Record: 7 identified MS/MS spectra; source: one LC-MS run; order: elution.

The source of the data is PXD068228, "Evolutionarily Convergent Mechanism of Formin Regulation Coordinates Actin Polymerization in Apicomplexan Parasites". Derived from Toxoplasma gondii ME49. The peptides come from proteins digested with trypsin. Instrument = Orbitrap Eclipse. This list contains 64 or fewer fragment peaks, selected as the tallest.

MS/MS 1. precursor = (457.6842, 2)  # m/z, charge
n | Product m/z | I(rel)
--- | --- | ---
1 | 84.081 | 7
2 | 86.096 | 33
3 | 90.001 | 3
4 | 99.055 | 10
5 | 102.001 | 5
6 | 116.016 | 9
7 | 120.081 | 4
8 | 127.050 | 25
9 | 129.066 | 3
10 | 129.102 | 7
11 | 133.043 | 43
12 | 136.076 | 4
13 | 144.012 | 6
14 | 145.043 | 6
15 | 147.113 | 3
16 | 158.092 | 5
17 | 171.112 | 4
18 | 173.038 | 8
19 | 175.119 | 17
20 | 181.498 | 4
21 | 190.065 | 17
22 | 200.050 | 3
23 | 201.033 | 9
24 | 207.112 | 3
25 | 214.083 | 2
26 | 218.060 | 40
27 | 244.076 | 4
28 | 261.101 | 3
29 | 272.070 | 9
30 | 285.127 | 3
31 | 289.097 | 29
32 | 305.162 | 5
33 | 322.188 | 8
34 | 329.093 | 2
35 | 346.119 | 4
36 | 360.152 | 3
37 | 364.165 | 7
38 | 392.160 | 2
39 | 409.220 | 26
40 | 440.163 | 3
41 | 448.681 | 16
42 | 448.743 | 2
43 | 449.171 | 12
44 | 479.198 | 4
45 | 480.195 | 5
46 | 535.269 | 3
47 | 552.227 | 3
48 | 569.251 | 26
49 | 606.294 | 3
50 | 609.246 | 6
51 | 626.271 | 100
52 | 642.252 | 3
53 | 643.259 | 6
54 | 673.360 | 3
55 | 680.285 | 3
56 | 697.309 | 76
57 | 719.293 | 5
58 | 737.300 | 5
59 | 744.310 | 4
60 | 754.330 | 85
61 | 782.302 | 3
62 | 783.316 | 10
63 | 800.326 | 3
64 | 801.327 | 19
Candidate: C[+57.0215]GAGC[+57.0215]SFR
Assignment confidence: confident
Other candidates: none
PTMs: carbamidomethylation on C1 and carbamidomethylation on C5 | Chemical formula: C35H55N13O12S2 | Mass error: +0.4 ppm | Matched intensity: 68% | Bonds covered: 7 of 7 | Protein: asparagine--tRNA ligase (TGME49_270510, S8EYC0) | Position in protein: 243-250 | Taxon: Toxoplasma gondii | Observed mass: 913.354 Da
Marked peaks: 120.08: F immonium; 129.07: GA internal; 133.04: a1; 158.09: y1-17; 175.12: y1; 190.07: a2; 200.05: b2-18; 218.06: b2; 261.10: a3; 285.13: y4^2; 289.10: b3; 305.16: y2-17; 322.19: y2; 346.12: b4; 409.22: y3; 448.68: p-18^2; 449.17: p-17^2; 552.23: y4-17; 569.25: y4; 609.25: y5-17; 626.27: y5; 680.29: y6-17; 697.31: y6; 737.30: y7-17; 754.33: y7

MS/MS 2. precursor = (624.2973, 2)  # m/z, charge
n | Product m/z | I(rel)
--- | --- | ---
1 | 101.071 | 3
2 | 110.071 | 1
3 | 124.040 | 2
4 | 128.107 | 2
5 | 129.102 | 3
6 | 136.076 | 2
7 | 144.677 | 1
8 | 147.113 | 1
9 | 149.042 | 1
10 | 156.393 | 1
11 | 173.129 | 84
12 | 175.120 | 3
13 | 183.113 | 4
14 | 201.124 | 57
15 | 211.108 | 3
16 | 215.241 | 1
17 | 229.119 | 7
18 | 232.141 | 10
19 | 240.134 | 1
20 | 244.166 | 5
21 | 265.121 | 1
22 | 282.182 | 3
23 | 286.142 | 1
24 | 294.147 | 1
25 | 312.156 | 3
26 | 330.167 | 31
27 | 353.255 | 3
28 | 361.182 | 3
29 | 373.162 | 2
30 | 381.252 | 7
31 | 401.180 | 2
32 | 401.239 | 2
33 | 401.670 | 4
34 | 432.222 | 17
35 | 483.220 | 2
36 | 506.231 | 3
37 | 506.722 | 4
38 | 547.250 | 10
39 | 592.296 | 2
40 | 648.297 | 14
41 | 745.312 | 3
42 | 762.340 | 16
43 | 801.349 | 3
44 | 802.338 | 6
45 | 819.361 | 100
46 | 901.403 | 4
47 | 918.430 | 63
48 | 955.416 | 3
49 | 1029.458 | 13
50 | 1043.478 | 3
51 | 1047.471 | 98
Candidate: TVEVGNTDAEGR
Assignment confidence: confident
Other candidates: none
PTMs: none | Chemical formula: C49H82N16O22 | Mass error: +0.9 ppm | Matched intensity: 90% | Bonds covered: 10 of 11 | Protein: Leucyl aminopeptidase LAP (LAP, S8GHV2) | Position in protein: 622-633 | Taxon: Toxoplasma gondii | Observed mass: 1246.580 Da
Marked peaks: 173.13: a2; 175.12: y1; 183.11: b2-18; 201.12: b2; 211.11: VE-18 internal; 229.12: VE internal; 232.14: y2; 286.14: EVG internal; 312.16: b3-18; 330.17: b3; 361.18: y3; 373.16: y7-17^2; 401.18: y8-18^2; 401.67: y8-17^2; 432.22: y4; 547.25: y5; 648.30: y6; 745.31: y7-17; 762.34: y7; 801.35: y8-18; 802.34: y8-17; 819.36: y8; 901.40: y9-17; 918.43: y9; 1029.46: y10-18; 1047.47: y10

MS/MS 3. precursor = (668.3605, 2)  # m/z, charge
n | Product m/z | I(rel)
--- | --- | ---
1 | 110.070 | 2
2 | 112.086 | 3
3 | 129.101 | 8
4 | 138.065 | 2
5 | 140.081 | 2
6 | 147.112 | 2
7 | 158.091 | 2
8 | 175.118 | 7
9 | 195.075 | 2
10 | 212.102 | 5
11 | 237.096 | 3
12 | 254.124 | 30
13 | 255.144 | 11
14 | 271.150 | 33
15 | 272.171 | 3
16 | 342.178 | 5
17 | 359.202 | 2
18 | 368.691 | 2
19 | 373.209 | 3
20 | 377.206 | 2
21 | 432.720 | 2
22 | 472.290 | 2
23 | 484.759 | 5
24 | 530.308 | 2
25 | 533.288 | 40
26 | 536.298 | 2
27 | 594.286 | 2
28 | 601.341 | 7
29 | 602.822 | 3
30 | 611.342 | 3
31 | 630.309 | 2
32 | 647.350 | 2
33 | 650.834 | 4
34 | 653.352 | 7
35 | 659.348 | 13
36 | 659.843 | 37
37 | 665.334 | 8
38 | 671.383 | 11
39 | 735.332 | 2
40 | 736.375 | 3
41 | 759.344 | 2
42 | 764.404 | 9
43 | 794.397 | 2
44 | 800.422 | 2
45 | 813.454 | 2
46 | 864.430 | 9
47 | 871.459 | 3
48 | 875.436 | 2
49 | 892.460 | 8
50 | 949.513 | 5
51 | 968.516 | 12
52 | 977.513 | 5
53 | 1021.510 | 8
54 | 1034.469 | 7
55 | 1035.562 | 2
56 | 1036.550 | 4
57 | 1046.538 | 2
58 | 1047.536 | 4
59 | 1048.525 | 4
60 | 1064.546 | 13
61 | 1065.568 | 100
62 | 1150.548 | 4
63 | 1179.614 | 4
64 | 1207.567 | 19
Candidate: NRPPAEAQLSPR
Assignment confidence: confident
Other candidates: none
PTMs: none | Chemical formula: C56H94N20O18 | Mass error: +0.7 ppm | Matched intensity: 76% | Bonds covered: 11 of 11 | Observed mass: 1334.706 Da
Marked peaks: 112.09: R-17 immonium; 158.09: y1-17; 175.12: y1; 254.12: b2-17; 255.14: y2-17; 271.15: b2; 272.17: y2; 342.18: y3-17; 359.20: y3; 368.69: b7^2; 432.72: b8^2; 472.29: y4; 484.76: y9^2; 533.29: y10^2; 536.30: b5; 594.29: PPAEAQ internal; 602.82: y11-17^2; 611.34: y11^2; 659.35: p-18^2; 659.84: p-17^2; 665.33: b6; 671.38: y6; 736.38: b7; 800.42: y7; 864.43: b8; 871.46: y8; 949.51: a9; 968.52: y9; 977.51: b9; 1036.55: a10; 1046.54: b10-18; 1047.54: b10-17; 1048.53: y10-17; 1064.55: b10; 1065.57: y10

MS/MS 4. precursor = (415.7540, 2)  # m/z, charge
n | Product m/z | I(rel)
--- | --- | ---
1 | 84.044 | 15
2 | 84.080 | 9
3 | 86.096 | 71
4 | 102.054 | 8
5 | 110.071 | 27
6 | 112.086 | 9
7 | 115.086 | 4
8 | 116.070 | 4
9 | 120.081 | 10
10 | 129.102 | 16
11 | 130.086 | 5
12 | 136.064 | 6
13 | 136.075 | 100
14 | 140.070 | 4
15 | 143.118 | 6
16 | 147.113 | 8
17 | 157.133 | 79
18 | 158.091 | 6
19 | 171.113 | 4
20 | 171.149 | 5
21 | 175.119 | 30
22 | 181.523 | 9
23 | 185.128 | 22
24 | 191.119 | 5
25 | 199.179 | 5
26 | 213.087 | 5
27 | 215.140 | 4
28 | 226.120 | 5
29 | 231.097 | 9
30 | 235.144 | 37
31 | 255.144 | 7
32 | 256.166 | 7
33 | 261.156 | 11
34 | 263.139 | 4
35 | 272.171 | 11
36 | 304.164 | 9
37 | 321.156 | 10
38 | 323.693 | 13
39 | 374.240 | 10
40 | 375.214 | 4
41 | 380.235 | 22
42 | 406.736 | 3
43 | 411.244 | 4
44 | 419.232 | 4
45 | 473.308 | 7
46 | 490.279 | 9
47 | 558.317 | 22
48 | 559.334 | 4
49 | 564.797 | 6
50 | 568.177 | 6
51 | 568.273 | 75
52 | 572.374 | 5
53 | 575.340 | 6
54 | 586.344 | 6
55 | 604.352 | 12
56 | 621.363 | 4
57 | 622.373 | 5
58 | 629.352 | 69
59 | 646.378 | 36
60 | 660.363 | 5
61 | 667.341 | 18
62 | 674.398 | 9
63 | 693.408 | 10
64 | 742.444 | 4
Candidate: AIAFRPR
Assignment confidence: confident
Other candidates: none
PTMs: none | Chemical formula: C38H63N13O8 | Mass error: +1.4 ppm | Matched intensity: 45% | Bonds covered: 5 of 6 | Protein: Heat shock protein HSP21 (HSP21, A0A125YS40) | Position in protein: 78-84 | Taxon: Toxoplasma gondii | Observed mass: 829.493 Da
Marked peaks: 86.10: L/I immonium; 112.09: R-17 immonium; 120.08: F immonium; 157.13: a2; 158.09: y1-17; 175.12: y1; 185.13: b2; 255.14: y2-17; 256.17: b3; 272.17: y2; 323.69: y5^2; 375.21: AFR internal; 380.24: y6^2; 411.24: y3-17; 558.32: y4-17; 559.33: b5; 575.34: y4; 629.35: y5-17; 646.38: y5

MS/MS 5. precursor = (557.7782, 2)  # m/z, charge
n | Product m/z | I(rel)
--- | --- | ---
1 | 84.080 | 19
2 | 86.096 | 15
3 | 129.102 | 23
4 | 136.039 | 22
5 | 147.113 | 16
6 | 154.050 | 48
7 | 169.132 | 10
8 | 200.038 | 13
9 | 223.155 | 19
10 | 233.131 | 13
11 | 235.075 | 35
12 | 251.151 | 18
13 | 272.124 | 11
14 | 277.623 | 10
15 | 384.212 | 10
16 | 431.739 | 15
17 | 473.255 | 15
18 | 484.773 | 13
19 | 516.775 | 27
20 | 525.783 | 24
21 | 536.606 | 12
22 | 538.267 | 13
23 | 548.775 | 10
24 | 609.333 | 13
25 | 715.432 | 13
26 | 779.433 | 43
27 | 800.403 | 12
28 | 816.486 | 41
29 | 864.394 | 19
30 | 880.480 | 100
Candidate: SM[+15.9949]TGLM[+15.9949]TTLK
Assignment confidence: fairly confident
Other candidates: none
PTMs: oxidation on M2 and oxidation on M6 | Chemical formula: C45H83N11O17S2 | Mass error: +0.8 ppm | Matched intensity: 58% | Bonds covered: 4 of 9 | Protein: Myosin H (TGME49_243250, A0A125YQD4) | Position in protein: 636-645 | Taxon: Toxoplasma gondii | Observed mass: 1113.542 Da
Marked peaks: 84.08: K-17 immonium; 86.10: L/I immonium; 129.10: y1-18; 147.11: y1; 235.08: b2; 272.12: b3-64; 431.74: y8-18^2; 525.78: p-64^2; 548.78: p-18^2; 609.33: y5; 715.43: y7-64; 779.43: y7; 816.49: y8-64; 880.48: y8

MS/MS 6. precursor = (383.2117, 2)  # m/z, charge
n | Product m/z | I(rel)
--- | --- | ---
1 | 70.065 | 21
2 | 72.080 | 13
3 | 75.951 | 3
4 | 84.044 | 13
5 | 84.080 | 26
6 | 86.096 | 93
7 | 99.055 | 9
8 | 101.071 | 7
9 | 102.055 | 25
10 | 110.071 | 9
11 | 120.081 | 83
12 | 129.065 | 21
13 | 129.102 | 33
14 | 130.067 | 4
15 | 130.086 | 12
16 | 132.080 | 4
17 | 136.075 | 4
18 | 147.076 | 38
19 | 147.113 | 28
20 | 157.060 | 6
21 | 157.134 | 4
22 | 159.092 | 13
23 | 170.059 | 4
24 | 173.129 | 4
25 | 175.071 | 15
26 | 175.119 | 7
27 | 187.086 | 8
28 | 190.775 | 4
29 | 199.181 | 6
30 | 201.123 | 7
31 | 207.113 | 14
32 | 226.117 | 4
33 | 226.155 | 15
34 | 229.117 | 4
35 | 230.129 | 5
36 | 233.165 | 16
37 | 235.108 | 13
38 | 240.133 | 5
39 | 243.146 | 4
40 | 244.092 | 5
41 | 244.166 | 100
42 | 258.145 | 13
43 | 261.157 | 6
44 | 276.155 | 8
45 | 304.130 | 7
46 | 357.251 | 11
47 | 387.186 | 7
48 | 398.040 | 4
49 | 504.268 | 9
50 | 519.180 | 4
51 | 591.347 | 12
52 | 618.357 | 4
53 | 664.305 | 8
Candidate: SSSFLPK
Assignment confidence: fairly confident
Other candidates: none
PTMs: none | Chemical formula: C35H56N8O11 | Mass error: +2.6 ppm | Matched intensity: 68% | Bonds covered: 4 of 6 | Protein: protein disulfide-isomerase (TGME49_238040, S8GGD3) | Position in protein: 598-604 | Taxon: Toxoplasma gondii | Observed mass: 764.409 Da
Marked peaks: 70.07: P immonium; 84.08: K-17 immonium; 86.10: L/I immonium; 120.08: F immonium; 129.10: y1-18; 130.09: y1-17; 147.08: a2; 147.11: y1; 157.06: b2-18; 175.07: b2; 207.11: SF-28 internal; 226.16: y2-18; 233.17: FL-28 internal; 235.11: SF internal; 244.09: b3-18; 244.17: y2; 261.16: FL internal; 357.25: y3; 591.35: y5

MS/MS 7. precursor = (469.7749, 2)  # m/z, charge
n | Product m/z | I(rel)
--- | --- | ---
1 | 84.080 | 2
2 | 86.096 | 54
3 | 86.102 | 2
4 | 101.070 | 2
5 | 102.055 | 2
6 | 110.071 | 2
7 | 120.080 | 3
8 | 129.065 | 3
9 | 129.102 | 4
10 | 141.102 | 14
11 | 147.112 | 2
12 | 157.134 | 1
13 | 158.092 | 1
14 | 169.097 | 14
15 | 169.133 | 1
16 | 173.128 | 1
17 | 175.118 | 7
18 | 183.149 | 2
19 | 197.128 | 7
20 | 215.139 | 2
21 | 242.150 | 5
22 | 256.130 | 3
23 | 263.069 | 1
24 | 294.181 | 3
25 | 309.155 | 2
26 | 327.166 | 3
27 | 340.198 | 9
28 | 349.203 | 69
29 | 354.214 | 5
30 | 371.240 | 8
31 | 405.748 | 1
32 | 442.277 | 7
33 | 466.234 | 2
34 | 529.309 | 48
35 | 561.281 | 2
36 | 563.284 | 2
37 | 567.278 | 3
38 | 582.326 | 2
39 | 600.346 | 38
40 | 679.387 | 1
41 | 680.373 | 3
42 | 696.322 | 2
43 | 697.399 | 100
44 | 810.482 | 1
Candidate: GALPASAPVR
Assignment confidence: confident
Other candidates: none
PTMs: none | Chemical formula: C41H71N13O12 | Mass error: +0.8 ppm | Matched intensity: 90% | Bonds covered: 7 of 9 | Protein: Transmembrane protein (TGME49_289380, S8F388) | Position in protein: 604-613 | Taxon: Toxoplasma gondii | Observed mass: 937.535 Da
Marked peaks: 86.10: L/I immonium; 101.07: a2; 129.07: b2; 141.10: PA-28 internal; 158.09: y1-17; 169.10: PA internal; 169.13: PV-28 internal; 175.12: y1; 197.13: PV internal; 242.15: b3; 256.13: PAS internal; 327.17: PASA internal; 340.20: y7-18^2; 349.20: y7^2; 354.21: y3-17; 371.24: y3; 405.75: y8^2; 442.28: y4; 529.31: y5; 600.35: y6; 679.39: y7-18; 680.37: y7-17; 697.40: y7; 810.48: y8